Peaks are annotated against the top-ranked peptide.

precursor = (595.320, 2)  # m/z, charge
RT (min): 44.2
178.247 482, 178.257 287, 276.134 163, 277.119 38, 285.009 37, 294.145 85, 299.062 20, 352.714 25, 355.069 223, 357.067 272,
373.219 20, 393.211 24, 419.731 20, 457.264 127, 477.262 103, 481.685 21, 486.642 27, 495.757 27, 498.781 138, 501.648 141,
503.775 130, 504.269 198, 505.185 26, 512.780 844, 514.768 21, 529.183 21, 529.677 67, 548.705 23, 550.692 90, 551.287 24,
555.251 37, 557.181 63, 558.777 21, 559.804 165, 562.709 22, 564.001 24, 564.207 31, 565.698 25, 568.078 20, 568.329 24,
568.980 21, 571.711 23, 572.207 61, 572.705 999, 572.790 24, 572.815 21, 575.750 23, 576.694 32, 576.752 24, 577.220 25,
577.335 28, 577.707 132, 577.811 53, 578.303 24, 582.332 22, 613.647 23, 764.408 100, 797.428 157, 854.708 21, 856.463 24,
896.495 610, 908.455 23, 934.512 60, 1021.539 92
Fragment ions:
276.134 y2-H2O
277.119 y2-NH3
294.145 y2
393.211 y3
503.775 b10-H2O++
504.269 b10-NH3++
512.780 b10++
551.287 y10-NH3++
559.804 y10++
582.332 b6
764.408 y6
797.428 b8
896.495 b9
934.512 y8
1021.539 y9
Putative IDs:
#1 APSGLRSQVQF [0.99]
Elemental formula: C52H84N16O16
Matched intensity: 40%
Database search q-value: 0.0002
Protein's organism: Homo sapiens
Precursor neutral mass: 1188.625 Da
Stretches of unproven order: G4-L5, S7-Q8

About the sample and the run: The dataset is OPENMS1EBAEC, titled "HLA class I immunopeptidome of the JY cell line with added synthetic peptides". The biological source of the sample is Homo sapiens. Sample conditions: strain: JY cell line. There was no protease digestion in this experiment. Acquired with CID fragmentation.